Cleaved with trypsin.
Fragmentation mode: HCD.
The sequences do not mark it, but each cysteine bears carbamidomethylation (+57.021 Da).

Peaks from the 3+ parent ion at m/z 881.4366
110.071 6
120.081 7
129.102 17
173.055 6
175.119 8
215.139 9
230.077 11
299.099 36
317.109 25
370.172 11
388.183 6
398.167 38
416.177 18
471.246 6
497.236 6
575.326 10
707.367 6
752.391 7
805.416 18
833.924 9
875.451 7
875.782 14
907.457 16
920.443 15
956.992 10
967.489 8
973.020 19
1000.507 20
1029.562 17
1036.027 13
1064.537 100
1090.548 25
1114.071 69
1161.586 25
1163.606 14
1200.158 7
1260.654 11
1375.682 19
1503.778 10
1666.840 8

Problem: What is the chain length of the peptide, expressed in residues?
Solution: Length: 26 residues.

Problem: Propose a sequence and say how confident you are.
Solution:
  DGGSVVGASVFYKDVAGLDTEGSKQR (high, 99%)

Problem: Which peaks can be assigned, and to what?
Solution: y20 2+ = 1064.54, y21 2+ = 1114.07, b5-H2O = 398.17, b4-H2O = 299.10, b4 = 317.11, y10 = 1090.55, y11 = 1161.59, y18 2+ = 1000.51, y13 = 1375.68, y7 = 805.42, b5 = 416.18, y16 2+ = 907.46, y8 = 920.44, y22 2+ = 1163.61, y19 2+ = 1036.03, b3 = 230.08, y12 = 1260.65, y14 = 1503.78, y17 2+ = 956.99, y5 = 575.33, y15 2+ = 833.92, y15 = 1666.84, y1 = 175.12, y14 2+ = 752.39, imm F = 120.08, a5 = 388.18, b6-H2O = 497.24, b2 = 173.06

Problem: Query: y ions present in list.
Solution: y1, y5, y7, y8, y10, y11, y12, y13, y14, y15, y16, y17, y18, y19, y20, y21 and y22.

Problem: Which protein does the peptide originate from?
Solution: C-Jun-amino-terminal kinase-interacting protein 4 (SPAG9, O60271), residues 702 to 727.

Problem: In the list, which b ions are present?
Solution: b2, b3, b4 and b5.